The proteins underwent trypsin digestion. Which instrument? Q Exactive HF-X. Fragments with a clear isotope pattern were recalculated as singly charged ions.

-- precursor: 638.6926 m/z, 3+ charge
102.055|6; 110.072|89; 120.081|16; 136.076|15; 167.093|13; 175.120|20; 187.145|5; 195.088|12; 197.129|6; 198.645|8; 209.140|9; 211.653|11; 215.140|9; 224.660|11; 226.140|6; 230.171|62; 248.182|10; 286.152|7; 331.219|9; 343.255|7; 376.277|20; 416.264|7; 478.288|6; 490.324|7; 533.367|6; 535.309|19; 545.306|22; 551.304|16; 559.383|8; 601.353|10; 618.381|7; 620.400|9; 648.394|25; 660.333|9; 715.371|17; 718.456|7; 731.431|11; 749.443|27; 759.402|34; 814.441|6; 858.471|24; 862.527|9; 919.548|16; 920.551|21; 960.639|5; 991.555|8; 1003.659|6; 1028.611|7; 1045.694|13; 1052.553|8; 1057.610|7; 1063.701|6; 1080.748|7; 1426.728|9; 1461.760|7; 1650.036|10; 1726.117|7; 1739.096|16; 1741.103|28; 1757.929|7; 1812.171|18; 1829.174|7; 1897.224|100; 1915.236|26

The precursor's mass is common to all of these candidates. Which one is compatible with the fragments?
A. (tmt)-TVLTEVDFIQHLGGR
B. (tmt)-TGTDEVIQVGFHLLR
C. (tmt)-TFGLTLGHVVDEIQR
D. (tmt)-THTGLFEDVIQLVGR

C, (tmt)-TFGLTLGHVVDEIQR. Ion types: b and y; matched: 2 for A, 2 for B, 14 for C and 2 for D.

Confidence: near certain
Marked peaks: [(102.06, "E immonium"), (110.07, "H immonium"), (120.08, "F immonium"), (175.12, "y1"), (230.17, "cleaved tag"), (286.15, "y2-NH3"), (331.22, "b1"), (416.26, "y3"), (478.29, "b2"), (535.31, "b3"), (545.31, "y4"), (620.40, "a4"), (648.39, "b4"), (660.33, "y5"), (731.43, "b5-H2O"), (749.44, "b5"), (759.40, "y6"), (858.47, "y7"), (862.53, "b6"), (919.55, "b7"), (1052.55, "y9")]